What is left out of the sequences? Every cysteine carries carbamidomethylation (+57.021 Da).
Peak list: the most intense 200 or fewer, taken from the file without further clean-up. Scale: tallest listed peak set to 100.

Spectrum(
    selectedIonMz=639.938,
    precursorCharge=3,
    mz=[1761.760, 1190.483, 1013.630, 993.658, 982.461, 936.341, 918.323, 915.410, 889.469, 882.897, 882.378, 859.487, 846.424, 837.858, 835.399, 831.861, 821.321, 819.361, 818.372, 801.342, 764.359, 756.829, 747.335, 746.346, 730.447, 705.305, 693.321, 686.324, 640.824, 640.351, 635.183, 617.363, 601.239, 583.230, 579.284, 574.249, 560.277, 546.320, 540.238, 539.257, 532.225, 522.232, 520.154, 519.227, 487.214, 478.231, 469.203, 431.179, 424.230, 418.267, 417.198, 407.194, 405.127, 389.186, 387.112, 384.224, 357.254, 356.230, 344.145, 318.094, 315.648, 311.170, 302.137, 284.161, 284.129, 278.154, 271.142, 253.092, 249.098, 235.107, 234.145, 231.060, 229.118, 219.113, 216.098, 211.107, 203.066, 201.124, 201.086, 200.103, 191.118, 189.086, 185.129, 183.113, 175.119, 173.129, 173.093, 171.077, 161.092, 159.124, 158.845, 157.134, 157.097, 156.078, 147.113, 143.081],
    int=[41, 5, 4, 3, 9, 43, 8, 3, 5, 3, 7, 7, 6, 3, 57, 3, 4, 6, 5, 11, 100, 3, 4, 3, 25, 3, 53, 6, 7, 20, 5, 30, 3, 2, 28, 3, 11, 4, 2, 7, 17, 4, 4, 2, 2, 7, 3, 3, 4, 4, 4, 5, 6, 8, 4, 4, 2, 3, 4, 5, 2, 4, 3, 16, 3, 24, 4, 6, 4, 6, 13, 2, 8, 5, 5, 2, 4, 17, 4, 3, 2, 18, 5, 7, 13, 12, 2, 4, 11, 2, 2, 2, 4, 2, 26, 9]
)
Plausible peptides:
* TSIDN(+0.98)SSDDFAANTAEMK (near certain)
Calculated monoisotopic mass: 1916.7946 Da
Taxon: Caenorhabditis elegans
Precursor neutral mass: 1916.792 Da
Assignments:
- y7, 764.359
- y8, 835.399
- y6, 693.321
- b9, 936.341
- y5, 579.284
- y1, 147.113
- y2, 278.154
- b2, 189.086
- b5, 532.225
- internal-SI, 201.124
- b3-H2O, 284.161
- internal-SI-CO, 173.129
- a2, 161.092
- y9, 982.461
- internal-AA, 143.081
- y3-H2O, 389.186
- internal-ID, 229.118
- b9-H2O, 918.323
- y4, 478.231
- internal-SI-H2O, 183.113
- internal-DN(+0.98)SS, 405.127
- internal-DN(+0.98)S, 318.094
- y3, 407.194
- internal-FA, 219.113
- y8-NH3, 818.372
- internal-NT, 216.098
- y7-NH3, 747.335
- b4, 417.198
- internal-AE, 201.086
- b8, 821.321
- b2-H2O, 171.077
- internal-IDN(+0.98), 344.145
- internal-N(+0.98)S, 203.066
- internal-SIDN(+0.98), 431.179
- internal-TAE, 302.137
- b6-H2O, 601.239
- y7-H2O, 746.346
- internal-FA-CO, 191.118
- y10-H2O^2+, 540.238
- internal-TA, 173.093
- internal-DN(+0.98), 231.060

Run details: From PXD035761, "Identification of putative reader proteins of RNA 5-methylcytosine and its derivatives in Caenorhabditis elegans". Sample from Caenorhabditis elegans. Sample conditions: material: whole worm lysate, RNA bait pulldown; time: gravid adult; medium: NGM plates with E. coli HB101. Enzyme used for proteolysis: trypsin. Run on Q Exactive. Fragments with a clear isotope pattern were recalculated as singly charged ions.